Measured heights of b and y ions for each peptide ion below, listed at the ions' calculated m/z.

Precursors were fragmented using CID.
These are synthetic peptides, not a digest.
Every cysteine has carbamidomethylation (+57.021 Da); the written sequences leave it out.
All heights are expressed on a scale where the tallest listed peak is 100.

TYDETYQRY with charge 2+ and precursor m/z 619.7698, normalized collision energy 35
Mz=182.081 I=2 assignment=y1+
Mz=265.118 I=16 assignment=b2+
Mz=338.182 I=18 assignment=y2+
Mz=380.145 I=10 assignment=b3+
Mz=466.241 I=18 assignment=y3+
Mz=487.714 I=2 assignment=y7++
Mz=509.188 I=9 assignment=b4+
Mz=529.233 I=38 assignment=b8++
Mz=569.246 I=4 assignment=y8++
Mz=610.235 I=100 assignment=b5+
Mz=629.304 I=25 assignment=y4+
Mz=730.352 I=23 assignment=y5+
Mz=773.299 I=5 assignment=b6+
Mz=859.394 I=15 assignment=y6+
Mz=901.357 I=6 assignment=b7+
Mz=974.421 I=63 assignment=y7+
Mz=1057.458 I=8 assignment=b8+

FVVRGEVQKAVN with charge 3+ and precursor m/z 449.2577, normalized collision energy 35
Mz=133.061 I=2 assignment=y1+
Mz=247.144 I=21 assignment=b2+
Mz=251.660 I=1 assignment=b4++
Mz=280.171 I=1 assignment=b5++
Mz=329.698 I=3 assignment=y6++
Mz=344.692 I=4 assignment=b6++
Mz=394.227 I=5 assignment=b7++
Mz=431.261 I=8 assignment=y4+
Mz=500.780 I=4 assignment=y9++
Mz=550.315 I=100 assignment=y10++
Mz=557.822 I=2 assignment=b10++
Mz=559.320 I=8 assignment=y5+
Mz=599.849 I=11 assignment=y11++
Mz=607.356 I=29 assignment=b11++
Mz=658.388 I=1 assignment=y6+
Mz=688.378 I=4 assignment=b6+
Mz=787.446 I=2 assignment=b7+

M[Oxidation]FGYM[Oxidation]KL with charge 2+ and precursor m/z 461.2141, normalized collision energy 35
Mz=132.102 I=2 assignment=y1+
Mz=260.197 I=19 assignment=y2+
Mz=295.111 I=33 assignment=b2+
Mz=314.162 I=1 assignment=y5++
Mz=352.133 I=13 assignment=b3+
Mz=387.696 I=8 assignment=y6++
Mz=395.667 I=39 assignment=b6++
Mz=407.232 I=21 assignment=y3+
Mz=515.196 I=6 assignment=b4+
Mz=570.296 I=20 assignment=y4+
Mz=627.317 I=100 assignment=y5+
Mz=662.231 I=22 assignment=b5+
Mz=774.385 I=11 assignment=y6+
Mz=790.326 I=18 assignment=b6+